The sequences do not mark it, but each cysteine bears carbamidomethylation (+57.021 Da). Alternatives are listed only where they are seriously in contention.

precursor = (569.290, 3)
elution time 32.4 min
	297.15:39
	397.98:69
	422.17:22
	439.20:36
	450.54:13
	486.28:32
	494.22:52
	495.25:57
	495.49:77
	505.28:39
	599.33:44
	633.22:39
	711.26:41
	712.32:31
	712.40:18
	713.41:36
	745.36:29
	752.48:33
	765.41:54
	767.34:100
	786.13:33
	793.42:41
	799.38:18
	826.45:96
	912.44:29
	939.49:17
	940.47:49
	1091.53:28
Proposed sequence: VKDAAGGLNIDM[+15.9949]NMLK [high]
Mods: oxidation on M12; Monoisotopic mass: 1704.8539 Da; Bond coverage: 4 of 15; Protein match: ABC transporter, ATP-binding protein (BruAb1_0941, Q57DH9); Species: Brucella abortus; Observed mass: 1704.848 Da; Residues whose order the peaks leave open: V1-L8, D11-M12, N13-K16
Explained peaks:
505.28 y_4
712.40 b_8
767.34 y_6
826.45 b_9

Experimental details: Sampled organism(s): Brucella abortus. Proteins were cut into peptides with trypsin. Instrument of acquisition: timsTOF Pro.